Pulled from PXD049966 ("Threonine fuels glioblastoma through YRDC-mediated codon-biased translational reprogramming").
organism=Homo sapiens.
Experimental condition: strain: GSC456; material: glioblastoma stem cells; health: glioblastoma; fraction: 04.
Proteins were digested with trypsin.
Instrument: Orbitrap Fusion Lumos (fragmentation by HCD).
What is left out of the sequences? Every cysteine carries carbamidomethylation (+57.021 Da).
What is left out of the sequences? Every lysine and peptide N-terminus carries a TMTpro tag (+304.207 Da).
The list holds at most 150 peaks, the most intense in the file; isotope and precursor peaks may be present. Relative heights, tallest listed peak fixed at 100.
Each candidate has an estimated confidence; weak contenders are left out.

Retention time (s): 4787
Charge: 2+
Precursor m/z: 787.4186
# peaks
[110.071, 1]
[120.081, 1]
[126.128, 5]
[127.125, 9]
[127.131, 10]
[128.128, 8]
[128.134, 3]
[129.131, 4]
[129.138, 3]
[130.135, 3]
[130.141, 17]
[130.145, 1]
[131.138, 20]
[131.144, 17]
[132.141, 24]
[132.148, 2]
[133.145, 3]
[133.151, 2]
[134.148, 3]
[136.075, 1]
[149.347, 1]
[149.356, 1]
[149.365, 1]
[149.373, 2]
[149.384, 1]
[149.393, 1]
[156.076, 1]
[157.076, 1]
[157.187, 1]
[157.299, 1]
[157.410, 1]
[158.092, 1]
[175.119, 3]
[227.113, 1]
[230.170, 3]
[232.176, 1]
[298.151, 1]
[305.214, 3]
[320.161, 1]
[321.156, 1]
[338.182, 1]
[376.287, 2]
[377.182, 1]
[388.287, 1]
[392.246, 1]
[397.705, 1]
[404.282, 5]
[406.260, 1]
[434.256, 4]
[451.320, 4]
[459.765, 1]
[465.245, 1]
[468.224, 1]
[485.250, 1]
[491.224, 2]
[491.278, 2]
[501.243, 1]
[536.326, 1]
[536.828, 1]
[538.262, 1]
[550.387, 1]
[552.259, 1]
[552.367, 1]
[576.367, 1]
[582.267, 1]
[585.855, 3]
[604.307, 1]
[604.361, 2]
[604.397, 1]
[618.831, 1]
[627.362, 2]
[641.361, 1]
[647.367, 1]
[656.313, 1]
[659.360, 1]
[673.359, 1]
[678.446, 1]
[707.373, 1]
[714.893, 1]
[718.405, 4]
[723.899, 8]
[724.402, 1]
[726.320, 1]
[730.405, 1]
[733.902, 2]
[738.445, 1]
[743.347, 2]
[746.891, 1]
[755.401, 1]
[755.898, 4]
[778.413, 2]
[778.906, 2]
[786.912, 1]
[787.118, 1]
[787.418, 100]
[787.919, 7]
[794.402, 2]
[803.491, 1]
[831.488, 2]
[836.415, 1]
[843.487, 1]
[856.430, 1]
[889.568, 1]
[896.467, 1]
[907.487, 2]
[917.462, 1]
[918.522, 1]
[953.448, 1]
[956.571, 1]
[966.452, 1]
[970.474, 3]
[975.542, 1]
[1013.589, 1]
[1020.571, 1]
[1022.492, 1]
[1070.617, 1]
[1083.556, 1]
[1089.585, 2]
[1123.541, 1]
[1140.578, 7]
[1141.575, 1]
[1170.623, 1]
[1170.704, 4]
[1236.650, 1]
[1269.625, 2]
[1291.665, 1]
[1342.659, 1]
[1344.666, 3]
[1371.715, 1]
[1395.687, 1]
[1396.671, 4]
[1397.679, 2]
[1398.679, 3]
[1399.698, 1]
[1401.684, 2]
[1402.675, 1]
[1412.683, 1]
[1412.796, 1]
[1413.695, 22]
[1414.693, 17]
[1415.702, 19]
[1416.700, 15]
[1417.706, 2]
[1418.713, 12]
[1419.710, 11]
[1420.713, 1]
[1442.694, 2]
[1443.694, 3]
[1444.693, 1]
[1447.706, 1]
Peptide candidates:
1. EGINISGNFYR | 99%
PTMs: only the fixed ones
Chemical formula: C64[13C]7H109N17[15N]2O21
Precursor error: +0.3 ppm
Precursor neutral mass: 1572.823 Da
Stretches of unproven order: none
Interpreted peaks: 787.418 is precursor^2+ | 132.141 is reporter ion | 131.138 is reporter ion | 130.141 is reporter ion | 131.144 is reporter ion | 127.131 is reporter ion | 127.125 is reporter ion | 128.128 is reporter ion | 787.919 is precursor^2+ M+1 | 1140.578 is y10 | 126.128 is reporter ion | 718.405 is b4 | 129.131 is reporter ion | 434.256 is b1 | 129.138 is reporter ion | 130.135 is reporter ion | 970.474 is y8 | 175.119 is y1 | 305.214 is tag ion | 128.134 is reporter ion | 134.148 is reporter ion | 133.145 is reporter ion | 778.413 is precursor-H2O^2+ | 132.148 is reporter ion | 743.347 is y6 | 831.488 is b5 | 133.151 is reporter ion | 604.361 is b3 | 491.278 is b2 | 1089.585 is b8 | 856.430 is y7 | 1083.556 is y9 | 1236.650 is b9 | 918.522 is b6 | 576.367 is a3 | 582.267 is y4-NH3 | 953.448 is y8-NH3 | 468.224 is y3-NH3 | 120.081 is imm(F) | 321.156 is y2-NH3 | 803.491 is a5 | 338.182 is y2 | 1141.575 is y10 M+1 | 656.313 is y5 | 485.250 is y3 | 136.075 is imm(Y) | 406.260 is a1 | 975.542 is b7 | 130.145 is reporter ion | 158.092 is y1-NH3 | 726.320 is y6-NH3